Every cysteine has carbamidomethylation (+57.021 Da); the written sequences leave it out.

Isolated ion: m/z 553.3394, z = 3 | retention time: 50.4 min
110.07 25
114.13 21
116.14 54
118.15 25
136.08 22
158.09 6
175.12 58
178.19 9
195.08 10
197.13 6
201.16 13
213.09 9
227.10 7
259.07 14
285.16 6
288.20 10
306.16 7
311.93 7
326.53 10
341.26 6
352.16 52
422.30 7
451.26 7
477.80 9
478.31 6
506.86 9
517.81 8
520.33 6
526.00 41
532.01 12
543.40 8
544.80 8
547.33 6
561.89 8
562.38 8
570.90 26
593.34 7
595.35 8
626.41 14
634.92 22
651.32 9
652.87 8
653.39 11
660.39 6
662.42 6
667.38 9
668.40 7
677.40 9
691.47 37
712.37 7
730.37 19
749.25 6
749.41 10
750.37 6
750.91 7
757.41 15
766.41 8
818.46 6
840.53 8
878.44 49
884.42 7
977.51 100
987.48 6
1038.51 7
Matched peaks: 175.12 (y1 +R) | 288.20 (y2 +I) | 543.40 (y4 +K(me2)V) | 506.86 (y8^2+) | 570.90 (y9^2+ +Q) | 634.92 (y10^2+ +Q) | 691.47 (y11^2+ +L) | 158.09 (y1-NH3) | 561.89 (y9-H2O^2+) | 562.38 (y9-NH3^2+) | 626.41 (y10-NH3^2+) | 213.09 (b2-CH4SO) | 259.07 (b2-H2O) | 677.40 (b11-NH3^2+) | 532.01 (precursor-CH4SO^3+) | 547.33 (precursor-H2O^3+)
Candidate sequences:
1. EM(ox)LQQSK(me2)ILK(me2)VIR, probability 85%
Calculated mass: 1656.9960 Da
Measured neutral mass: 1656.996 Da

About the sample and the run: This sample is of Mus musculus origin. Sample details: strain: C57BL/6; material: primary cortical neurons (embryonic, 7 days in vitro); medium: neurobasal medium with B27; extract: N-terminal peptide enrichment (TAILS); fraction: fraction 2. The digesting enzyme was trypsin. Run on LTQ Orbitrap, fragmented with HCD.